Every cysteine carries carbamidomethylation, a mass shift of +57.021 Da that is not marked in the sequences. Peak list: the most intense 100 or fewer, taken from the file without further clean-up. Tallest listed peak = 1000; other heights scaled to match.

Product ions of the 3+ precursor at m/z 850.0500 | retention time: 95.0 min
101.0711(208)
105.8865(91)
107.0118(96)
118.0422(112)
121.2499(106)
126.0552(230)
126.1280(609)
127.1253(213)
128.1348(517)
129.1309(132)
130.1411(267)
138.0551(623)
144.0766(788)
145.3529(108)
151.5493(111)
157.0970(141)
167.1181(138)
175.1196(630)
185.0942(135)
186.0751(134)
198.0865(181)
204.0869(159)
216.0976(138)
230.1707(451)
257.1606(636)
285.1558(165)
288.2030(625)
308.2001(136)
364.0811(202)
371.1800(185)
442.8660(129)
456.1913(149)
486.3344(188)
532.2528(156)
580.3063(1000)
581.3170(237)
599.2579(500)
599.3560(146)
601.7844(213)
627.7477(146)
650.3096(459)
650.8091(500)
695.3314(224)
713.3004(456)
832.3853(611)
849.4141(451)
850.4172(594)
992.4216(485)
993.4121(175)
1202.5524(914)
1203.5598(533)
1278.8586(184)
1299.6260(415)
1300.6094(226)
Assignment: RGLM[+15.9949]CANSQQSPPLCHDYELR (90%)
Mods: oxidation on M4 | Formula: C104H166N34O35S3 | Calculated monoisotopic mass: 2547.1417 Da | Precursor mass error: -5.3 ppm | Matched intensity: 39% | Cleavages seen: 8 of 20 | Observed mass: 2547.128 Da | Order taken from the database: R1-S11, P13-L14, Y18-E19
Fragment ions: y1 at 175.1196; y2 at 288.2030; y4 at 580.3063; y5 at 695.3314; y6 at 832.3853; y7 at 992.4216; y9 at 1202.5524; y9++ at 601.7844; y10 at 1299.6260; y10++ at 650.3096; imm. Q at 101.0711; y10++ iso1 at 650.8091; y9 iso1 at 1203.5598

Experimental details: The biological material was derived from Homo sapiens. Experimental condition: material: induced sputum supernatant. Fragmentation mode: HCD.